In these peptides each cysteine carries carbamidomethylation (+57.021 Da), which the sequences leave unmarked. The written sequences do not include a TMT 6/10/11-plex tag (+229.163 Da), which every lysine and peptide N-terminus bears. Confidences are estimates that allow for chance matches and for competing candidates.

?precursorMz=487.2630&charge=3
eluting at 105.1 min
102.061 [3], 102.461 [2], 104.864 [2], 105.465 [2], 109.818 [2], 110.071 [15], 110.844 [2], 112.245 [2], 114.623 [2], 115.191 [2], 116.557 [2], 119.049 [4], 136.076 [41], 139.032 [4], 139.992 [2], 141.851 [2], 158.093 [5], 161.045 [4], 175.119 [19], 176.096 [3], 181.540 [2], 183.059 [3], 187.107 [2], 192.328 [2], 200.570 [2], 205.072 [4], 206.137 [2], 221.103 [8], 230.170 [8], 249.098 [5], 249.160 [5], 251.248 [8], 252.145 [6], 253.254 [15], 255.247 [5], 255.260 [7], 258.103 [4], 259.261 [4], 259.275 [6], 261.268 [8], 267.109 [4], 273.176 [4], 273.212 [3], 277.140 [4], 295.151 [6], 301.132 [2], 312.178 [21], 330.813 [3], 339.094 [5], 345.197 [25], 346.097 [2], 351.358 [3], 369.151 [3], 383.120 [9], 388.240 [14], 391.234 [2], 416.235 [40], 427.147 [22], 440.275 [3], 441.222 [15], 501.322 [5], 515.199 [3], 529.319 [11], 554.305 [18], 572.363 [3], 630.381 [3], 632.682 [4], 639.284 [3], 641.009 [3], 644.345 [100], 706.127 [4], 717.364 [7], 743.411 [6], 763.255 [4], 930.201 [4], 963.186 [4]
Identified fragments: y1 +R (175.119); y2 +H (312.178); y3 +E (441.222); y4 +I (554.305); y5 +Y (717.364); b1 +D (345.197); b2 +A (416.235); b3 +L (529.319); b4 +D (644.345); b5 +V (743.411); y1-NH3 (158.093); y2-NH3 (295.151); a2 (388.240); a3 (501.322); EH-H2O internal (249.098); EH internal (267.109); H immonium (110.071); Y immonium (136.076); intact tag (230.170)
First choice: DALDVYIEHR (0.99)
Mods: only the fixed ones
Calculated mass: 1458.7670 Da
Mass error: +0.1 ppm
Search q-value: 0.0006
From protein: DNA replication licensing factor MCM7 (MCM7, A0A8B6GN57)
Protein's organism: Mytilus galloprovincialis
Stretches of unproven order: none

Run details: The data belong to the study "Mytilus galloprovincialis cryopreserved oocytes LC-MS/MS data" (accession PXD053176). Sample source (organism): Mytilus galloprovincialis. Experimental condition: material: oocytes; multiplexed conditions: seawater control, DMSO 1.5 M, ethylene glycol 1.5 M, each cryoprotectant with flash freezing or monitored slow freezing; fraction: 2. Proteolysis was carried out with trypsin. Measurements were performed with LTQ Orbitrap Elite as the instrument.